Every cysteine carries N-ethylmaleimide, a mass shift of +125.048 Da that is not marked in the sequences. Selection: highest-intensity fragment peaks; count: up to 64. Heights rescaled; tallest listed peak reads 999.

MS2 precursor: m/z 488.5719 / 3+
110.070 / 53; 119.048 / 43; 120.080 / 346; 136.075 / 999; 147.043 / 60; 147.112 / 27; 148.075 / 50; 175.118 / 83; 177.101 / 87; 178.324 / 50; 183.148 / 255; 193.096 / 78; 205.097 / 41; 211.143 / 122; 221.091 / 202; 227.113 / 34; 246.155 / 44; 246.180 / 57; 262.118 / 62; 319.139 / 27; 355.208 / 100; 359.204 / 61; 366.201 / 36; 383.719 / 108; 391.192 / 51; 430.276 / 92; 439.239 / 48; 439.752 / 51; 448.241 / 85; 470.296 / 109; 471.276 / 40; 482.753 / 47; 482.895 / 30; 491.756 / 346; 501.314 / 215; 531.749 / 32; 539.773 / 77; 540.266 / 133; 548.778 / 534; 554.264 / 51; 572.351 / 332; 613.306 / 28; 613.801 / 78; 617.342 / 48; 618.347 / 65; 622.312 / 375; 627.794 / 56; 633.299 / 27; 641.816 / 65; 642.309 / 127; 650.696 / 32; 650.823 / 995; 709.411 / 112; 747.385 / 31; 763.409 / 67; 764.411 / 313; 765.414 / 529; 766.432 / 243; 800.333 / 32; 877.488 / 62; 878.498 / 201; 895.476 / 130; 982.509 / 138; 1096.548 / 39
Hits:
* YGFNSEGHAAALAR (99%)
PTMs: none | Chemical formula: C64H94N20O20 | Error: -1.0 ppm | Bond coverage: 12 of 13 | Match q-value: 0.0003 | Observed mass: 1462.694 Da | Order taken from the database: A11-L12
Assigned peaks: 175.118 is y1; 246.155 is y2; 430.276 is y4; 501.314 is y5; 572.351 is y6; 709.411 is y7; 355.208 is y7^2; 766.432 is y8; 383.719 is y8^2; 895.476 is y9; 448.241 is y9^2; 982.509 is y10; 491.756 is y10^2; 1096.548 is y11; 548.778 is y11^2; 622.312 is y12^2; 650.823 is y13^2; 221.091 is b2; 439.239 is y9-H2O^2; 482.753 is y10-H2O^2; 539.773 is y11-H2O^2; 540.266 is y11-NH3^2; 613.306 is y12-H2O^2; 613.801 is y12-NH3^2; 641.816 is y13-H2O^2; 642.309 is y13-NH3^2; 193.096 is a2; 482.895 is precursor-NH3^3; 177.101 is int(GF-CO); 205.097 is int(GF); 262.118 is int(FN); 319.139 is int(GFN); 110.070 is imm H; 120.080 is imm F; 136.075 is imm Y

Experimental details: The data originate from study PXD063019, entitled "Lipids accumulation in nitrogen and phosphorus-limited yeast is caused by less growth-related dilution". Species listed for the study: Yarrowia lipolytica and Rhodotorula toruloides. Cryomilled cells lysed in SDS, reduced, NEM-alkylated, methanol-chloroform precipitated, UPS2 spiked, LysC/trypsin digested, medium-pH reverse-phase fractionated into 24 fractions; label-free DDA on nLC-1200 with Orbitrap Fusion Lumos, 90-min gradient. Experimental condition: strain: IFO0880; material: cells; method: label-free data-dependent acquisition, Orbitrap Fusion Lumos. The protein sample was treated with trypsin for digestion. The data were collected using HCD fragmentation.